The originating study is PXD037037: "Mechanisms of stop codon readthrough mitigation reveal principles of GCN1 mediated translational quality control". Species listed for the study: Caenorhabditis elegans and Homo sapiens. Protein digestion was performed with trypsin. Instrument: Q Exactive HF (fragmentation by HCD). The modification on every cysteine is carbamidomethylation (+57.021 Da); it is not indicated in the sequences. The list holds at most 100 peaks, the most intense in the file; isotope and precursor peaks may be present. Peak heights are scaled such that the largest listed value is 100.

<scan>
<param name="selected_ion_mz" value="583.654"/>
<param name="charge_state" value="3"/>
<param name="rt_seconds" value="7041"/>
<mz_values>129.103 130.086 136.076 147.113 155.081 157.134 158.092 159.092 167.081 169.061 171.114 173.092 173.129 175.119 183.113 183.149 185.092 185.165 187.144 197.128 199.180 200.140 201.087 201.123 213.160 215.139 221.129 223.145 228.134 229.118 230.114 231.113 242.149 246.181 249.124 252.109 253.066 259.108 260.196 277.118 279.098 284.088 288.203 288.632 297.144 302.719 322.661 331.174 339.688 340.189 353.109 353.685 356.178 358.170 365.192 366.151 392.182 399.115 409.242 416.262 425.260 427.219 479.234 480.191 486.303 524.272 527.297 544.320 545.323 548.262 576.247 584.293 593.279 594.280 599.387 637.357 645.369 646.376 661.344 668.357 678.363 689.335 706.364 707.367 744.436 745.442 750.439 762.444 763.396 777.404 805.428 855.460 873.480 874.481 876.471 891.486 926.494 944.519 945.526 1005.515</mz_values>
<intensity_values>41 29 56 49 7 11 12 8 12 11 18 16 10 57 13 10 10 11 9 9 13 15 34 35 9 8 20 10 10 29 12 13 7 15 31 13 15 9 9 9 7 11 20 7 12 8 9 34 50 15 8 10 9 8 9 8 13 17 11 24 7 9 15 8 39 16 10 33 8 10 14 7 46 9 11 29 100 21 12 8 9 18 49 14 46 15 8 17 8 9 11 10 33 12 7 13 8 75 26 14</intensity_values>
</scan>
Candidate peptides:
1) LNHNNLVAEVTQQLR, probability 99%
Chemical formula: C74H125N25O24 | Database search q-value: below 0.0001 | From protein: Cullin-3 (cul-3, Q17391) | Neutral mass: 1747.940 Da | Order not fixed by the main ion series: L1-N2
Peak annotations: 158.092 -> y(1)-NH3, 175.119 -> y(1), 200.140 -> a(2), 228.134 -> b(2), 231.113 -> b(4)-H2O++, 288.203 -> y(2), 288.632 -> b(5)-NH3++, 297.144 -> b(5)++, 353.685 -> b(6)++, 358.170 -> TQQ internal, 365.192 -> b(3), 366.151 -> NHN internal, 416.262 -> y(3), 479.234 -> b(4), 527.297 -> y(4)-NH3, 544.320 -> y(4), 545.323 -> y(4) isotope, 576.247 -> b(5)-NH3, 593.279 -> b(5), 594.280 -> b(5) isotope, 645.369 -> y(5), 646.376 -> y(5) isotope, 689.335 -> b(6)-NH3, 706.364 -> b(6), 707.367 -> b(6) isotope, 744.436 -> y(6), 745.442 -> y(6) isotope, 805.428 -> b(7), 855.460 -> y(7)-H2O, 873.480 -> y(7), 874.481 -> y(7) isotope, 876.471 -> b(8), 944.519 -> y(8), 945.526 -> y(8) isotope, 1005.515 -> b(9)